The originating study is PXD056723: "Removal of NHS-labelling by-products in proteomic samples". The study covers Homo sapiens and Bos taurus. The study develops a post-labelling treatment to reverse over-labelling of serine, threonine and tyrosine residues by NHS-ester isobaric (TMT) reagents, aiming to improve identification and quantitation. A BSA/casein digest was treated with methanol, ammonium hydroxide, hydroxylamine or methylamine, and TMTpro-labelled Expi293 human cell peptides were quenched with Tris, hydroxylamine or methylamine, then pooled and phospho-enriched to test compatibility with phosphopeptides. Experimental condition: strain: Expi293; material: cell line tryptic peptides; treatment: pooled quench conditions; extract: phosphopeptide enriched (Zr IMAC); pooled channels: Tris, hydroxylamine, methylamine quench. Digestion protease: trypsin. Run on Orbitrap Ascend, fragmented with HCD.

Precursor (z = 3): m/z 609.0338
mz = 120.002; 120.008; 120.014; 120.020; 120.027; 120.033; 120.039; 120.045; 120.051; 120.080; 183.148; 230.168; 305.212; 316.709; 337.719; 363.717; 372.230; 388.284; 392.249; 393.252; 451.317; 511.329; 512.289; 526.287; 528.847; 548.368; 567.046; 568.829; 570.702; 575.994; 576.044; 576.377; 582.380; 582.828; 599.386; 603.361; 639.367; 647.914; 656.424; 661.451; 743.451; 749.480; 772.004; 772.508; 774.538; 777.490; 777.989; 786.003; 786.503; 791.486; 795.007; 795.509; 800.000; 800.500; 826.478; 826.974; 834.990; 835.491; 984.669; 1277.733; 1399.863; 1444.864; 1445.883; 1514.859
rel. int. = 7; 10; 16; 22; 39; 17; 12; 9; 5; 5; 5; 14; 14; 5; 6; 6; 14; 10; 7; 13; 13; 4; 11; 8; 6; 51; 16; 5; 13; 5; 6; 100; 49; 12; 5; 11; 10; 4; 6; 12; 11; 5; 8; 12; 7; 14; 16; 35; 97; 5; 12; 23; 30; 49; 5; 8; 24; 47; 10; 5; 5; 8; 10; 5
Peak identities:
| m/z | ion |
|---|---|
| 305.21 | cleaved tag |
| 337.72 | b3^2 |
| 372.23 | b4-H3PO4^2 |
| 451.32 | y1 |
| 526.29 | b6^2 |
| 548.37 | y2 |
| 576.38 | precursor-H3PO4^3 |
| 582.83 | b7^2 |
| 603.36 | precursor-NH3^3 |
| 639.37 | b8^2 |
| 656.42 | b3-H2O |
| 661.45 | y3 |
| 743.45 | b4-H3PO4 |
| 774.54 | y4 |
| 984.67 | y6 |
| 1277.73 | b8 |
Ranked matches: {"[TMTpro]-GRRS[Phospho]PILLPK[TMTpro]": 0.99}
Theoretical neutral mass: 1824.0996 Da | Intensity explained: 28% | Backbone bonds with an ion: 6 of 9 | Protein: Protein bicaudal D homolog 2 (BICD2, Q8TD16) | Position in protein: 579-588